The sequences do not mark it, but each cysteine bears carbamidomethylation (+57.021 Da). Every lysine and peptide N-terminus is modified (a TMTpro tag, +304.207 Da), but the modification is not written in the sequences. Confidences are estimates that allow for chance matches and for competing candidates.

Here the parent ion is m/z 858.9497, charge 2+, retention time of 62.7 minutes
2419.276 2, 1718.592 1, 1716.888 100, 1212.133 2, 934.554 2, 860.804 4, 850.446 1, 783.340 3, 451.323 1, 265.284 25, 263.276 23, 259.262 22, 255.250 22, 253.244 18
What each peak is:
ion	m/z
y1 +K	451.323
y6	934.554
b4	783.340
p-17(2+)	850.446
p	1716.888
Ranked matches:
1. SCCAPSEAVK (possible, 60%)
Neutral mass: 1715.885 Da

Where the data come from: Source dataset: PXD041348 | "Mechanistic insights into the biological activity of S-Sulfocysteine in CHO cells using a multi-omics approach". This sample is of Cricetulus griseus origin. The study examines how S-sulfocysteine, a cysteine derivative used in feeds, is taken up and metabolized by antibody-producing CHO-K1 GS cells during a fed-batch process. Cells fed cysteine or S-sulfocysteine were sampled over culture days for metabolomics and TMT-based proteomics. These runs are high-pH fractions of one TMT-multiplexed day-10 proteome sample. The digesting enzyme was trypsin. Instrument used: timsTOF Pro.